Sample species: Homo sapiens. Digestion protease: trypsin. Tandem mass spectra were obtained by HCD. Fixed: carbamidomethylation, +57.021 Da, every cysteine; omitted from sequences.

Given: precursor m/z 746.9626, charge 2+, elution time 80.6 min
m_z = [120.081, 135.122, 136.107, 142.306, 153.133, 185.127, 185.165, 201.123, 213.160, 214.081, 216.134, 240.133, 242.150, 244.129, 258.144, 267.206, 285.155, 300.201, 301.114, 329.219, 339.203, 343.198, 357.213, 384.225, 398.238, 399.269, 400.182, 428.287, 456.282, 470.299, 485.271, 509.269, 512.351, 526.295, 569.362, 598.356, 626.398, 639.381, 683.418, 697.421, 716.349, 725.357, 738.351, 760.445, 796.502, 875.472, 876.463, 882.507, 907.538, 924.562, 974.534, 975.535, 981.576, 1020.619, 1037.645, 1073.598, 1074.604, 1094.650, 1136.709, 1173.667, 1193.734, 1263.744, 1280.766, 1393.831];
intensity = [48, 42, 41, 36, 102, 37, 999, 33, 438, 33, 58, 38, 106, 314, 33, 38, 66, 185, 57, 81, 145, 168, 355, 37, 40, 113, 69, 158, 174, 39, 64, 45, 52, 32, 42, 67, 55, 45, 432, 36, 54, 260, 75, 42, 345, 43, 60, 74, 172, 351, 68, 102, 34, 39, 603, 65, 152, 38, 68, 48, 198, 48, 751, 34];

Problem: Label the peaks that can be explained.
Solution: 153.133 -> y1; 399.269 -> y3; 512.351 -> y4; 626.398 -> y5; 683.418 -> y6; 796.502 -> y7; 924.562 -> y8; 1037.645 -> y9; 1136.709 -> y10; 1280.766 -> y12; 213.160 -> b2; 357.213 -> b4; 456.282 -> b5; 569.362 -> b6; 697.421 -> b7; 981.576 -> b10; 1094.650 -> b11; 1193.734 -> b12; 135.122 -> y1-H2O; 136.107 -> y1-NH3; 907.538 -> y8-NH3; 1020.619 -> y9-NH3; 1263.744 -> y12-NH3; 339.203 -> b4-H2O; 185.165 -> a2; 329.219 -> a4; 428.287 -> a5; 201.123 -> internal-IS; 240.133 -> internal-ISG-H2O; 242.150 -> internal-LQ; 244.129 -> internal-SGV; 258.144 -> internal-ISG; 285.155 -> internal-LGN; 384.225 -> internal-GNIV; 398.238 -> internal-GVLQ; 120.081 -> immonium F

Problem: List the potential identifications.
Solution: {"VISGVLQLGNIVFK[Label:13C(6)]": 0.99}

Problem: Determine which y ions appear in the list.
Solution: y1, y3, y4, y5, y6, y7, y8, y9, y10 and y12.

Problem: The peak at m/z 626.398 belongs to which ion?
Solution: That's y5 at m/z 626.398, in other words the last 5 residues (NIVFK), charge 1+.

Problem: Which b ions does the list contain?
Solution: b2, b4, b5, b6, b7, b10, b11 and b12.

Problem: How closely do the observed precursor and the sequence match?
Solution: Error in ppm: -0.9 (calculated m/z 746.9633).